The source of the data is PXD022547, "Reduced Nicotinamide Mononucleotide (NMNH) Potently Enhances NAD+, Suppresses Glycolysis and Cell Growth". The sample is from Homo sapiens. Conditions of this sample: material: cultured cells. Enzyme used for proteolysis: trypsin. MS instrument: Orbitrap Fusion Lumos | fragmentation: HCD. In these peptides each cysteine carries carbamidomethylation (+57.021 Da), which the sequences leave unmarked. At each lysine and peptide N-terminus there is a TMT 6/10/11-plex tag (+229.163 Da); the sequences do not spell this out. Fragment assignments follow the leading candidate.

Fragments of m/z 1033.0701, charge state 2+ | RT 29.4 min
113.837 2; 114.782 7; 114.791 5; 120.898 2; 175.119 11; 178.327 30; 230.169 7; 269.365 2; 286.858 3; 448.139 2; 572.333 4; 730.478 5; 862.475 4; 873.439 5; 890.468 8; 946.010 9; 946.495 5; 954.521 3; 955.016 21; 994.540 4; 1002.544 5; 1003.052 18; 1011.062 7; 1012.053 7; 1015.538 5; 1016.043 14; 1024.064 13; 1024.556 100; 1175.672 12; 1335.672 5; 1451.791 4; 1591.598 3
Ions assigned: 175.119 (y1 +R); 730.478 (y4 +PTK); 1175.672 (y8); 1451.791 (y10 +FE); 890.468 (b6); 1335.672 (b10); 946.010 (b13++ +PTK); 873.439 (b6-NH3); 862.475 (a6); 1024.064 (prec-H2O++); 1024.556 (prec-NH3++); 230.169 (cleaved tag)
Putative IDs:
* GGNRFEPYANPTKR (strong)
Modified residues: only the fixed ones
Molecular formula: C86[13C]8H147N25[15N]2O25
Monoisotopic mass: 2064.1271 Da
Error: -0.7 ppm
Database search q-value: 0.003
Protein match: Heterogeneous nuclear ribonucleoprotein M (HNRNPM, P52272)
Organism: Homo sapiens
Residues the ladder does not order: G1-R4, F5-E6, P7-N10, P11-K13